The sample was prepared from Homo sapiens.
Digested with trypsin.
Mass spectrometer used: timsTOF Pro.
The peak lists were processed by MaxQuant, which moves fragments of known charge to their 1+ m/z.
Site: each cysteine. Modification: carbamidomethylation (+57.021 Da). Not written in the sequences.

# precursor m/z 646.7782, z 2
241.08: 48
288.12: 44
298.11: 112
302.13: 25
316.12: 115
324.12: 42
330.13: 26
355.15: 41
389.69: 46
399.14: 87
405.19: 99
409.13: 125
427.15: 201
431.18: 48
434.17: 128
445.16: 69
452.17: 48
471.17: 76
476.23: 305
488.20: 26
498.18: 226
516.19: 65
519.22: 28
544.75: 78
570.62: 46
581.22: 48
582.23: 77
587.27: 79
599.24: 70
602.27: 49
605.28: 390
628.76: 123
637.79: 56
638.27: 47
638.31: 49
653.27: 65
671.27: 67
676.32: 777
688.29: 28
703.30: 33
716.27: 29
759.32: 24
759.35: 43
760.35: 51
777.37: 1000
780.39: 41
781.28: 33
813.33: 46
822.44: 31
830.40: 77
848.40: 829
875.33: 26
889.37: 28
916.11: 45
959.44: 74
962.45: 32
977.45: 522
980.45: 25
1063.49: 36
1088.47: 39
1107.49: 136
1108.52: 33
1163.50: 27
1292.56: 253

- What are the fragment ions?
  y3 405.19
y4 476.23
y5 605.28
y6 676.32
y7 777.37
y8 848.40
y9 977.45
y11 1163.50
b3 316.12
b4 445.16
b5 516.19
b7 688.29
y5-H2O 587.27
y7-H2O 759.35
y8-H2O 830.40
y9-H2O 959.44
y10-H2O 1088.47
b3-H2O 298.11
b4-H2O 427.15
b5-H2O 498.18
b6-H2O 599.24
a3 288.12
a5 488.20
precursor-NH3(2+) 638.27
int EAT 302.13
int EEA 330.13
int EEAT 431.18

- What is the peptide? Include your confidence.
  EGEEATAEAEEK
Confidence: 99%

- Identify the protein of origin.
  Protein flightless-1 homolog (FLII, Q13045), residues 963 to 974.

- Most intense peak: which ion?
  m/z 777.37, ion y7, the last 7 residues (TAEAEEK), charge 1+.

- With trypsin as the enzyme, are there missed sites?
  Missed cleavages: none.

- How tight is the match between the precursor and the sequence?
  Calculation gives m/z 646.7781, hence an error of +0.2 ppm.